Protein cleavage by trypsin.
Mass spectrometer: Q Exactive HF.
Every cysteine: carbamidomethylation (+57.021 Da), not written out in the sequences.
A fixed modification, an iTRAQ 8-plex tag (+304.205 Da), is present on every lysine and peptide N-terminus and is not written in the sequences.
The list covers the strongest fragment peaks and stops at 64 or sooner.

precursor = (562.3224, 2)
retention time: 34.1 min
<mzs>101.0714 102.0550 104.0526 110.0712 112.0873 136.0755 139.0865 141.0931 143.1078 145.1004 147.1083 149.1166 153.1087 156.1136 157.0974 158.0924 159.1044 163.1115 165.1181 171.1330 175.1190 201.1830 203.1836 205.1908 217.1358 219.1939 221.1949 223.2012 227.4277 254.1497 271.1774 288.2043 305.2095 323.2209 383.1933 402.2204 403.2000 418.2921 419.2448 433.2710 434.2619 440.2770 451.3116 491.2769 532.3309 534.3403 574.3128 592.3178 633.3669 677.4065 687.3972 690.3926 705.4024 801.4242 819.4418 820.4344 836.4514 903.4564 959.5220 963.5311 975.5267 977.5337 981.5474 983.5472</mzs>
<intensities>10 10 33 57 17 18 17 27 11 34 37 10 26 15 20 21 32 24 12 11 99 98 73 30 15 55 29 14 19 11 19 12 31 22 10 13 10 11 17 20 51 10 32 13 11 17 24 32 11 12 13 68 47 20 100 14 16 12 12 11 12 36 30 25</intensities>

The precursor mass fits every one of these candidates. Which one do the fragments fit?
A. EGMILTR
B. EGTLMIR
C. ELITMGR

Candidate B: EGTLMIR.

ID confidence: confident, 99%
Peak identities:
y1: 175.1190
y2: 288.2043
y3: 419.2448
y4: 532.3309
y5: 633.3669
y6: 690.3926
b1: 434.2619
b2: 491.2769
b3: 592.3178
b4: 705.4024
b5: 836.4514
y1-NH3: 158.0924
y2-NH3: 271.1774
y3-NH3: 402.2204
b3-H2O: 574.3128
b4-H2O: 687.3972
internal-GTLM: 403.2000
immonium E: 102.0550
immonium M: 104.0526
immonium R-NH3: 112.0873